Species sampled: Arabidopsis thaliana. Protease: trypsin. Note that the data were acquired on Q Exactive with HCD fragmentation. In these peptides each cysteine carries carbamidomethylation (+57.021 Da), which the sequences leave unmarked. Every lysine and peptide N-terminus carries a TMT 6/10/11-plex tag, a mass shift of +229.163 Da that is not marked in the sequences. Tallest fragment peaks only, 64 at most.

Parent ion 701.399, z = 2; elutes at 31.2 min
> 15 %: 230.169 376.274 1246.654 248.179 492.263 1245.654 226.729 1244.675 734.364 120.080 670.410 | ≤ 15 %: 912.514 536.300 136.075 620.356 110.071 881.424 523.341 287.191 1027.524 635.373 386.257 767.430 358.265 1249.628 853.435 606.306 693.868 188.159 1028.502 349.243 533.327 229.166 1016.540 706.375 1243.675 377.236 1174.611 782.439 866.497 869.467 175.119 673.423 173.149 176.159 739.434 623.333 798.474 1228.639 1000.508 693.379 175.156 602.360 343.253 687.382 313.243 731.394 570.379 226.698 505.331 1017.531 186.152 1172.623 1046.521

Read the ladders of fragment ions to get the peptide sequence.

Given a precursor m/z of 701.399 and a charge of 2+, the neutral mass equals 1400.783 Da.

y fragments, read from the C-terminus, starting with one water and one proton (19.018):
y1 376.274: +357.256 = K(+229.16)
y2 536.300: +160.026 = C(+57.02)
y3 635.373: +99.073 = V
y4 782.439: +147.066 = F
y5 869.467: +87.028 = S
y6 1016.540: +147.073 = F
Mass difference, last y ion to MH+: 385.25 = a gap that may be R, or G + V, after taking off the terminal +229.16 (this step gives no order)

Take a proton (1.007) as the start and read the b series from the N-terminus:
b1 287.191: +286.184 = G with the terminal +229.16
b2 386.257: +99.066 = V
b3 533.327: +147.070 = F
b4 620.356: +87.029 = S
b5 767.430: +147.074 = F
b6 866.497: +99.067 = V
Spacing between the final b ion and MH+ minus water: 517.28 = a gap that may be C(+57.02) + K(+229.16) (this step gives no order)

For the matched peptide, GVFSFVCK, the calculated mass is 1400.789 Da.

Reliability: confident
Peak assignments:
120.080  immonium F
230.169  whole tag
287.191  b1
358.265  a2
376.274  y1
386.257  b2
505.331  a3
533.327  b3
536.300  y2
620.356  b4
635.373  y3
739.434  a5
767.430  b5
782.439  y4
866.497  b6
869.467  y5
1016.540  y6
1017.531  y6 iso1
Apparently also in the isolation window: FDNQFFK (2+, m/z 702.39): b2 492.263, y2 523.341, b3 606.306, y3 670.410, b4 734.364, y4 798.474, b5 881.424, y5 912.514, y6 1027.524, b6 1028.502